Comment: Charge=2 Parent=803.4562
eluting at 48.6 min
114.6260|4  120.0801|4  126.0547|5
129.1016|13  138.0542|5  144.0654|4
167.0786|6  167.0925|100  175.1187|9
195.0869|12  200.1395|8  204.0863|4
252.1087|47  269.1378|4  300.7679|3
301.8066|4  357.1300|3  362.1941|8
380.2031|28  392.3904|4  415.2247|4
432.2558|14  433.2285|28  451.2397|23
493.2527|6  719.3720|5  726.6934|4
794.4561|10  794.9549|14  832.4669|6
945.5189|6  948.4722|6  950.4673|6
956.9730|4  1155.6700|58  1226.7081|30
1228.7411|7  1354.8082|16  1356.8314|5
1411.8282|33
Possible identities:
#1 (cam)-HGKAPILIATDVASR (0.55)
#2 H(cam)GKAPILIATDVASR (0.35)
Positional isomers that this scan does not fully resolve.
Organism: Mus musculus
Observed mass: 1604.898 Da
Peak annotations for the first candidate:
167.09,a1
175.12,y1
195.09,b1
200.14,internal KA
252.11,b2
362.19,b3-H2O
380.20,b3
415.22,y4-NH3
432.26,y4
433.23,b4-H2O
451.24,b4
719.37,y7
794.46,p-H2O++
794.95,p-H2O++ 13C
1155.67,y11
1226.71,y12
1354.81,y13
1411.83,y14

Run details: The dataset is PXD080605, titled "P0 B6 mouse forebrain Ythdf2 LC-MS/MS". Sample from Mus musculus. Experimental condition: strain: C57BL/6; material: forebrain; time: postnatal day 0; genotype: Mettl14 conditional knockout (Nestin-Cre); treatment: Ythdf2 antibody pull-down; extract: co-immunoprecipitation, in-gel digest. Digestion protease: trypsin. Acquisition details: instrument Q Exactive Plus, fragmentation HCD.